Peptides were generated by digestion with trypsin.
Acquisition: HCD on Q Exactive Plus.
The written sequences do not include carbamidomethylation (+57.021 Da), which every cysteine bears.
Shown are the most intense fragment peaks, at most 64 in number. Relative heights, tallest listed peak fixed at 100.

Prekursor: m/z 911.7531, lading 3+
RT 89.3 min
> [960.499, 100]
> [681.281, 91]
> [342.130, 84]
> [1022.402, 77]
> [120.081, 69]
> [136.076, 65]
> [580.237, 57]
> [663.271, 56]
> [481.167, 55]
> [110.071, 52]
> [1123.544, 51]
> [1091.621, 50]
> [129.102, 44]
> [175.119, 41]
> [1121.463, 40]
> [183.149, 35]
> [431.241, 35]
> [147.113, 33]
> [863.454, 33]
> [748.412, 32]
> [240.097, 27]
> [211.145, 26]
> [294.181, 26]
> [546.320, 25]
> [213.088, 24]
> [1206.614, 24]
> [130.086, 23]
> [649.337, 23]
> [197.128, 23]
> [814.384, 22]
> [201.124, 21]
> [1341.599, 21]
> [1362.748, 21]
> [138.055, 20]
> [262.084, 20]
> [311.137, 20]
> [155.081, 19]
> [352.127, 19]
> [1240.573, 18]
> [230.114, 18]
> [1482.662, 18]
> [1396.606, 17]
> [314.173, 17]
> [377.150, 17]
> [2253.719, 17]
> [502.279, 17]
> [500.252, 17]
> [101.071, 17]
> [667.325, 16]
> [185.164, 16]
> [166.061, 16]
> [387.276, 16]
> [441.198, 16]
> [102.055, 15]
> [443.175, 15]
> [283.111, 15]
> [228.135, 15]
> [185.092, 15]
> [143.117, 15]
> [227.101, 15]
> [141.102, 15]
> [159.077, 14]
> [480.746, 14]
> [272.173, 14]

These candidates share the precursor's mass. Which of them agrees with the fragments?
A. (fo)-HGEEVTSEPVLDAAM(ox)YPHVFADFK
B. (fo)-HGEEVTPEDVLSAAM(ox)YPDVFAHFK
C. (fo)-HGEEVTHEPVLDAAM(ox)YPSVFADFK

The answer is B.

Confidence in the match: probable, 90%
Explained peaks: 960.499 -> y8; 681.281 -> b6; 342.130 -> internal PED; 1022.402 -> b9; 120.081 -> imm. F; 136.076 -> imm. Y; 580.237 -> b5; 663.271 -> b6-H2O; 481.167 -> b4; 110.071 -> imm. H; 1123.544 -> y9; 129.102 -> y1-H2O; 1121.463 -> b10; 431.241 -> y3; 147.113 -> y1; 863.454 -> y7; 748.412 -> y6; 294.181 -> y2; 213.088 -> internal PD; 130.086 -> y1-NH3; 649.337 -> y5; 201.124 -> internal VT; 352.127 -> b3; 230.114 -> internal SAA; 1482.662 -> y13-NH3; 377.150 -> internal SAAM(ox); 502.279 -> y4; 166.061 -> b1; 441.198 -> internal PEDV; 102.055 -> imm. E; 443.175 -> internal TPED; 185.092 -> internal PD-CO; 227.101 -> internal PE; 159.077 -> internal SA; 480.746 -> y8 2+